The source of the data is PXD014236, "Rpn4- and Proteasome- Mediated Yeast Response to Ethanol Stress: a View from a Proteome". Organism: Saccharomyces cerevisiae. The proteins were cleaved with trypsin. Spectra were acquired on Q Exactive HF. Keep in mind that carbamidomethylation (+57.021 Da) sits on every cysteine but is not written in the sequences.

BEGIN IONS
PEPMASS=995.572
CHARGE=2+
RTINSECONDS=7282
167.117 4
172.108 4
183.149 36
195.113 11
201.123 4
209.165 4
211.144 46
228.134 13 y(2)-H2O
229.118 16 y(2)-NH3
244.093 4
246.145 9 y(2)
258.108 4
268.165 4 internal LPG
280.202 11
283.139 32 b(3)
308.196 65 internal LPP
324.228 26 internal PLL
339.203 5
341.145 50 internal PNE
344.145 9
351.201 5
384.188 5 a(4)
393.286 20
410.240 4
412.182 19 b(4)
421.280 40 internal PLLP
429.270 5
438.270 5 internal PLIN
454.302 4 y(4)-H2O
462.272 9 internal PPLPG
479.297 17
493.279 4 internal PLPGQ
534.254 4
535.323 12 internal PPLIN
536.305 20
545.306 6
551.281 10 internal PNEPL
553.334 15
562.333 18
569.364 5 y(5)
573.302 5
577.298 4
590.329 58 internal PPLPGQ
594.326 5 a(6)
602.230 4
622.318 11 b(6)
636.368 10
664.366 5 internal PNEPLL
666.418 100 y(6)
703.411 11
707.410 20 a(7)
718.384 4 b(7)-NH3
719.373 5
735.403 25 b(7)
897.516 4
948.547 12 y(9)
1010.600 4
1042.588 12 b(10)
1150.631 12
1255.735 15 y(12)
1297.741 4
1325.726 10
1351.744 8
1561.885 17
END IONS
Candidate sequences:
- APNEPLLPPLPGQPPLINI [0.90]
Modifications: none
Monoisotopic mass: 1989.1299 Da
Matched intensity: 63%
Organism: Saccharomyces cerevisiae